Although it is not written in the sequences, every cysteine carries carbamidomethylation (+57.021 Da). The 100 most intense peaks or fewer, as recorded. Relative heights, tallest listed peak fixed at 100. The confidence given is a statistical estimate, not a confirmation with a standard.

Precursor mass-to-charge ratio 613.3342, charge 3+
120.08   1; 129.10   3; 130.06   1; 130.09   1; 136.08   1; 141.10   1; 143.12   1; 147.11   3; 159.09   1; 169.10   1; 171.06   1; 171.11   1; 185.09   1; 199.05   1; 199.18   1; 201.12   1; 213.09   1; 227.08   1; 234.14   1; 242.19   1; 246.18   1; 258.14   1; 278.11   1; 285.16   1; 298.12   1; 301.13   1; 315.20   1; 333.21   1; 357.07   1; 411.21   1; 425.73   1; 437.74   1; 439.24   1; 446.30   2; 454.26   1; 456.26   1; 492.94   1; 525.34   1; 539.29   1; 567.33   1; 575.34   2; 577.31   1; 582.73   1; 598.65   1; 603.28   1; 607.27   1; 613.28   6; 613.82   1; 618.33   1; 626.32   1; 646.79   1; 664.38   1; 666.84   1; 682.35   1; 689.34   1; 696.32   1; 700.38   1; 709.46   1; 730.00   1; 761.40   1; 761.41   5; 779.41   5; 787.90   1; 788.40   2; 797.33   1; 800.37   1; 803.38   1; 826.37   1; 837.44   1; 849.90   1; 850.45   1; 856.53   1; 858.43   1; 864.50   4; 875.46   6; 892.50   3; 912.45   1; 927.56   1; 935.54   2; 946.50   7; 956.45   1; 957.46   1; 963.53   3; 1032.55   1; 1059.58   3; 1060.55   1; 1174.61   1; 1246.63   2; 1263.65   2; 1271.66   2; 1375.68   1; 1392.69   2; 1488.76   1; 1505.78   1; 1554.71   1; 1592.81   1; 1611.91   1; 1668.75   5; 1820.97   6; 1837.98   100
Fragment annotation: no assignments
Best hit: no confident match

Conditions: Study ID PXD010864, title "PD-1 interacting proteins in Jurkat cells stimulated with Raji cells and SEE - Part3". The analysed material came from Homo sapiens. Sample details: strain: Jurkat T cells with Raji B cells; material: cell lysate; extract: Strep-Tactin affinity purification of PD-1 complexes. Protease for the digest: trypsin. The mass spectrometer was Orbitrap Fusion Lumos. Fragments with a clear isotope pattern were recalculated as singly charged ions.